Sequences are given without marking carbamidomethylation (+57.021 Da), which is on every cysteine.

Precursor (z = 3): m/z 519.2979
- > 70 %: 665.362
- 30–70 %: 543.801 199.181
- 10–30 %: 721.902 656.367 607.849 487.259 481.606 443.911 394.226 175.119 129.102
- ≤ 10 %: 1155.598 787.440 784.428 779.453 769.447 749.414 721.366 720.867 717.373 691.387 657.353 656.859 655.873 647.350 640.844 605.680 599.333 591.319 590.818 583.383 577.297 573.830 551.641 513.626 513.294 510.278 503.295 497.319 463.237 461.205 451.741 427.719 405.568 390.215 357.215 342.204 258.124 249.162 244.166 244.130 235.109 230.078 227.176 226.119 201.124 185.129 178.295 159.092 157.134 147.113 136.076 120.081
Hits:
1) LLDKLADLVERDR, 0.99
Elemental formula: C67H118N20O22
Theoretical neutral mass: 1554.8730 Da
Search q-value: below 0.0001
Protein match: Retinal dehydrogenase 2 (Aldh1a2, Q62148)
Observed mass: 1554.872 Da
Residues whose order the peaks leave open: L8-D12
Fragment ions:
| m/z | ion |
|---|---|
| 157.134 | internal LA-CO |
| 175.119 | y1 |
| 185.129 | internal LA |
| 199.181 | a2 |
| 227.176 | b2 |
| 244.130 | internal DK |
| 342.204 | b3 |
| 357.215 | internal LDK |
| 394.226 | y6++ |
| 405.568 | y10+++ |
| 443.911 | y11+++ |
| 451.741 | y7++ |
| 481.606 | y12+++ |
| 487.259 | y8++ |
| 513.294 | precursor-H2O+++ |
| 513.626 | precursor-NH3+++ |
| 543.801 | y9++ |
| 583.383 | b5 |
| 599.333 | y10-NH3++ |
| 607.849 | y10++ |
| 665.362 | y11++ |
| 691.387 | b12++ |
| 721.902 | y12++ |
| 769.447 | b7 |
| 787.440 | y6 |

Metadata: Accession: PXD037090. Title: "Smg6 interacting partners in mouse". The sample originates from Mus musculus. Adult mouse testis lysate in nondenaturing buffer; IP with anti-SMG6, anti-SMG7 or rabbit IgG on Dynabeads Protein G; washed; nanoLC (C18, 30 min gradient) Orbitrap MS with HCD data-dependent acquisition. Sample details: material: chromatoid body from testis; genotype: control (Smg6 floxed, Ngn3-Cre negative); extract: DDX4 immunoprecipitation (chromatoid body isolation). For digestion, trypsin was used. Fragmentation: HCD; instrument: LTQ Orbitrap Elite.